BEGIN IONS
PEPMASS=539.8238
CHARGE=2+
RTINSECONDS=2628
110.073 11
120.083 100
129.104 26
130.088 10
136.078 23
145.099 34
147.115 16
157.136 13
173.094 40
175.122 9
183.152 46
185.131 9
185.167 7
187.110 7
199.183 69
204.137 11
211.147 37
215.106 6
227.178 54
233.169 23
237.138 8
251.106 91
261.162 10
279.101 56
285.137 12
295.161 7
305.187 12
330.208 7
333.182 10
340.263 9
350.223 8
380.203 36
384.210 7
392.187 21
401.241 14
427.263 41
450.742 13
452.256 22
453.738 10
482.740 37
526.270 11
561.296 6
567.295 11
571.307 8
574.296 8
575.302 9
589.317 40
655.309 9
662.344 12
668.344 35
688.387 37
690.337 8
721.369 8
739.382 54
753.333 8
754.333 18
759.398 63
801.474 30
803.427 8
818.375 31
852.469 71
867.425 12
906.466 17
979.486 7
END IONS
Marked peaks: 136.078 = Y immonium, 175.122 = y1, 199.183 = a2, 227.178 = b2, 340.263 = b3, 567.295 = y4, 668.344 = y5, 721.369 = y6-18, 739.382 = y6, 852.469 = y7
Shortlist:
1. LLLATTQYR (confidence 0.99)
Precursor error: +13.7 ppm | Explained intensity: 23% | Neutral mass: 1077.633 Da | Stretches of unproven order: T6-Y8
Looks chimeric with: TAFPTLDGEK (2+, m/z 539.78): 147.115 = y1, 173.094 = b2, 333.182 = y3, 561.296 = y5, 662.344 = y6, 759.398 = y7, 906.466 = y8

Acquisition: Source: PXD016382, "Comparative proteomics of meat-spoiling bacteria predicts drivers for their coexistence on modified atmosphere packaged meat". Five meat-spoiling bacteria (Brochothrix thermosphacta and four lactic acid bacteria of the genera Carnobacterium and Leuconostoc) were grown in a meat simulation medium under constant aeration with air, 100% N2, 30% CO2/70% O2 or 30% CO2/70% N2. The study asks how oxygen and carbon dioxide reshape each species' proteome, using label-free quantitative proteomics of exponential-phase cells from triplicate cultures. Conditions of this sample: material: bacterial cells; medium: meat simulation medium; time: exponential growth phase. The protease here was trypsin. Fragmentation was carried out by HCD, with Q Exactive HF-X as the instrument.